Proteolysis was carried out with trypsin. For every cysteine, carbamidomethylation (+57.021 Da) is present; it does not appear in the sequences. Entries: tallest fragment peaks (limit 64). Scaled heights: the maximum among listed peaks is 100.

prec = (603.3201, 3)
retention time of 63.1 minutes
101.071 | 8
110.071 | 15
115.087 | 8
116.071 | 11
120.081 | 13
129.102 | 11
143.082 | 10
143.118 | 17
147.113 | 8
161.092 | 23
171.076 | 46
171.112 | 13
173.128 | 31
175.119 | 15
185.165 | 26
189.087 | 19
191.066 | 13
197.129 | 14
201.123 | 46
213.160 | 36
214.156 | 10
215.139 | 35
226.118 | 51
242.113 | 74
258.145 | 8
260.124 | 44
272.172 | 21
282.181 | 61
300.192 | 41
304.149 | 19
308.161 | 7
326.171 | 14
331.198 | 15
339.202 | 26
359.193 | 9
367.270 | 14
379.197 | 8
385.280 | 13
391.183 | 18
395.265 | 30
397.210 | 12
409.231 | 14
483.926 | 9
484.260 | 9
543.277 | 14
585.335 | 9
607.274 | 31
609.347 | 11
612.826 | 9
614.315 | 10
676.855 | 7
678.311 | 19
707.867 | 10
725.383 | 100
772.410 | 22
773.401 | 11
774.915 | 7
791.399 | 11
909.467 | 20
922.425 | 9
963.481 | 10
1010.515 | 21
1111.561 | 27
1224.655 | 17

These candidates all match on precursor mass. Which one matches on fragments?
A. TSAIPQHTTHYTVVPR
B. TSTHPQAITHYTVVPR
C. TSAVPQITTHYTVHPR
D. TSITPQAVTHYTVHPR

Option C. b and y ions matched to peaks: 5 for A, 3 for B, 16 for C and 8 for D.

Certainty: 99%
Ions assigned: 175.119 y1, 272.172 y2, 409.231 y3, 609.347 y5, 772.410 y6, 909.467 y7, 1010.515 y8, 1111.561 y9, 1224.655 y10, 612.826 y10++, 676.855 y11++, 725.383 y12++, 774.915 y13++, 189.087 b2, 260.124 b3, 359.193 b4, 171.076 b2-H2O, 242.113 b3-H2O, 161.092 a2, 331.198 a4, 258.145 internal SAV, 339.202 internal PQI, 101.071 imm. Q, 110.071 imm. H